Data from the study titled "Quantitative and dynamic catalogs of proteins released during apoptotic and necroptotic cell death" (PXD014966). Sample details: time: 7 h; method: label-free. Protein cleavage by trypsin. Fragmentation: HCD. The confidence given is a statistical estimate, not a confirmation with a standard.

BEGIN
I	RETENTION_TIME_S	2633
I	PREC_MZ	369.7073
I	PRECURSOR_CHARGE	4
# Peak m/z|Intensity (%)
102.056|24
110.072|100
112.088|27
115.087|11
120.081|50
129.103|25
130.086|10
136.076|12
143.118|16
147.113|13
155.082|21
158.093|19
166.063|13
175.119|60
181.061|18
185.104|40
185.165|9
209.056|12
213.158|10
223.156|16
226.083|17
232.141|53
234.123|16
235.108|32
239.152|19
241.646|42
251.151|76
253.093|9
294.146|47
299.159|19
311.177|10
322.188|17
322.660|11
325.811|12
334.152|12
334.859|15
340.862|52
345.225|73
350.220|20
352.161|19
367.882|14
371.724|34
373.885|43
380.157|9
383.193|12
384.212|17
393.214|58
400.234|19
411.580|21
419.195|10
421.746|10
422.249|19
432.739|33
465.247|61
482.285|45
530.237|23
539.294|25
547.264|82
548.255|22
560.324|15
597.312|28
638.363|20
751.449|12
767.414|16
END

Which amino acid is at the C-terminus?
Arginine, written R.

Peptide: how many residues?
13 amino acid residues.

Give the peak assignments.
102.06 a1, 110.07 H immonium, 112.09 R-NH3 immonium, 158.09 y1-NH3, 175.12 y1, 226.08 b2-H2O, 232.14 y2, 241.65 y4++, 299.16 y5++, 340.86 y9+++, 345.23 y3, 373.89 y10+++, 383.19 int(PGID), 384.21 y7++, 411.58 y11+++, 432.74 y8++, 482.29 y4, 560.32 y10++, 597.31 y5, 767.41 y7

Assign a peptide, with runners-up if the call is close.
1) ENLVRPGIDHLGR, 0.99

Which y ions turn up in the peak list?
y1, y2, y3, y4, y5, y7, y8, y9, y10 and y11.

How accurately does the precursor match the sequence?
Error -0.2 ppm vs. calculated m/z 369.7074.

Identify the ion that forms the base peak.
For m/z 110.072, the assignment is H immonium: the immonium ion of histidine.